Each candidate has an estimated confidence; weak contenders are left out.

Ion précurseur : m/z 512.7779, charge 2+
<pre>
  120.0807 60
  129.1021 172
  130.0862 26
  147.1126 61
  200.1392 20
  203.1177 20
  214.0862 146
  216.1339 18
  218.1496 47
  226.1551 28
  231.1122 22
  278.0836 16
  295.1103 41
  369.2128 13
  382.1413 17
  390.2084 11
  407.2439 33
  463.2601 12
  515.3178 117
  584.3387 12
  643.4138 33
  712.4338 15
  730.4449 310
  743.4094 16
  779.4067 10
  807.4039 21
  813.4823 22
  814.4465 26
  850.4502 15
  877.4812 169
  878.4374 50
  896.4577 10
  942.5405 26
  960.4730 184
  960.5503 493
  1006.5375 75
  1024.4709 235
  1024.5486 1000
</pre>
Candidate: FM[Oxidation]SKPSIAK (confidence 99%)
Modified residues: oxidation on M2; Explained intensity: 63%; Precursor neutral mass: 1023.541 Da; Residues the ladder does not order: P5-I7
Peak identities:
y1 147.1126
y2 218.1496
y5 515.3178
y6 643.4138
y7 730.4449
y8 877.4812
b2 295.1103
b3 382.1413
b7 807.4039
b8 878.4374
y1-H2O 129.1021
y1-NH3 130.0862
y2-H2O 200.1392
y7-H2O 712.4338
y8-CH4SO 813.4823
b2-CH4SO 231.1122
b7-CH4SO 743.4094
b8-CH4SO 814.4465
a7 779.4067
a8 850.4502
p 1024.5486
internal PSIA 369.2128
imm F 120.0807

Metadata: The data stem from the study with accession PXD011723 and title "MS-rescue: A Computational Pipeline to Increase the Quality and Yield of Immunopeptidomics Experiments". Species of origin: Homo sapiens. Note that the peptides were measured with no protease digestion. The experiment used Orbitrap Fusion Lumos as its mass spectrometer.